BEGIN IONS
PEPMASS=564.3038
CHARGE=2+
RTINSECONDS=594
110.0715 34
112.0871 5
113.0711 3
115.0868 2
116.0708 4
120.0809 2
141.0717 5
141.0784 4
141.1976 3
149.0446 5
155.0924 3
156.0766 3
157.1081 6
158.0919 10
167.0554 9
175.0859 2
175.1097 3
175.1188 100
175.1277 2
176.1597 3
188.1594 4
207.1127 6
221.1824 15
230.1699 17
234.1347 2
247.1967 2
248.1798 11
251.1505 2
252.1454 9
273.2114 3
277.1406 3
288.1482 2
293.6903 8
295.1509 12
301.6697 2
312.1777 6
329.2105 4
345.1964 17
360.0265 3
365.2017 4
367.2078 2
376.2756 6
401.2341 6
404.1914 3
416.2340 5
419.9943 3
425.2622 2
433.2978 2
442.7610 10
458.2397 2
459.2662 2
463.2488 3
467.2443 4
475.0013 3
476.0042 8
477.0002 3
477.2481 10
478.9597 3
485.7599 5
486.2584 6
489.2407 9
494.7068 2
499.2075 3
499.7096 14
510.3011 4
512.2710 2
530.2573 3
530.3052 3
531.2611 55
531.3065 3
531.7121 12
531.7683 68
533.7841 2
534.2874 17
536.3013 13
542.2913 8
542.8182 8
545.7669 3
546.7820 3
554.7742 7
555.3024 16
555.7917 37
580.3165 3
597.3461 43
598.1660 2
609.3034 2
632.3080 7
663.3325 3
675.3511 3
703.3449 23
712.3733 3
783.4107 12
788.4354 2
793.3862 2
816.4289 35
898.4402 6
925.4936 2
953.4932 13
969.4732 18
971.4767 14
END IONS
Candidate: [TMT6plex]-DADTALHR
Probability: 99%
Mods: a TMT 6/10/11-plex tag on the N-terminus; Calculated mass: 1126.5934 Da; Precursor error: -0.3 ppm; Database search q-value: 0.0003; Precursor neutral mass: 1126.593 Da
Matched peaks: 175.1188 [y1+] | 312.1777 [y2+] | 425.2622 [y3+] | 597.3461 [y5+] | 712.3733 [y6+] | 783.4107 [y7+] | 345.1964 [b1+] | 416.2340 [b2+] | 531.2611 [b3+] | 632.3080 [b4+] | 703.3449 [b5+] | 816.4289 [b6+] | 953.4932 [b7+] | 477.2481 [b7++] | 157.1081 [y1-H2O+] | 158.0919 [y1-NH3+] | 295.1509 [y2-NH3+] | 580.3165 [y5-NH3+] | 675.3511 [a5+] | 788.4354 [a6+] | 925.4936 [a7+] | 555.3024 [precursor-H2O++] | 555.7917 [precursor-NH3++] | 251.1505 [internal LH] | 110.0715 [H immonium] | 112.0871 [R-NH3 immonium] | 230.1699 [intact tag]

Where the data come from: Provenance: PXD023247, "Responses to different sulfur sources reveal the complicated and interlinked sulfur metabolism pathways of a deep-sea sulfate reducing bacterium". The analysed material came from Oceanidesulfovibrio marinus. Proteins were cut into peptides with trypsin. Which instrument and fragmentation? Q Exactive Plus and HCD.